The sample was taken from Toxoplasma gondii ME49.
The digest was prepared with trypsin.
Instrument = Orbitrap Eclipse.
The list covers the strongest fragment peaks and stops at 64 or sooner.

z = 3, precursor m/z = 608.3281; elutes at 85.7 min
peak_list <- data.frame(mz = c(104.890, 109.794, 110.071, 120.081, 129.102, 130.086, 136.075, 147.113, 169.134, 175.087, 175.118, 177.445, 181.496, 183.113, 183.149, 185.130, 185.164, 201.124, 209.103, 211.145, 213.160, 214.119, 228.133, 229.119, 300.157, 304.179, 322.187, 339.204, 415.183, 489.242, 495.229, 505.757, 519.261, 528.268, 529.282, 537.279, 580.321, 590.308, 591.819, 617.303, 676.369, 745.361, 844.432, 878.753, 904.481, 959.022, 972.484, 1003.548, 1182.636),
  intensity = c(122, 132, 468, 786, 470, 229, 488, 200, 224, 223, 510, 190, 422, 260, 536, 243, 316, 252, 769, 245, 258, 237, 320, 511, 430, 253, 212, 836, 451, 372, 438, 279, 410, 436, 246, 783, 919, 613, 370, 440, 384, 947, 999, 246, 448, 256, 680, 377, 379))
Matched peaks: y1 +R (175.118) | y4 +QAD (489.242) | y5 +Q (617.303) | y6 +Q (745.361) | y7 +V (844.432) | y8 +Q (972.484) | y10 +PL (1182.636) | y10²⁺ (591.819) | b2 +LD (229.119) | b5 +LDA (528.268) | a2 (201.124) | int(LDA) (300.157) | int(PLQ) (339.204) | int(DLDA) (415.183)
Call: LDLDAIPLQVQQQADR
Chance of being right: 0.99
PTMs: none; Molecular formula: C78H131N23O27; Calculated monoisotopic mass: 1821.9585 Da; Precursor error: +2.2 ppm; Intensity explained: 37%; Bonds covered: 9 of 15; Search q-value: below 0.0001; Species: Toxoplasma gondii; Observed mass: 1821.962 Da; Stretches of unproven order: L1-D2, L3-A5, P7-L8, Q13-D15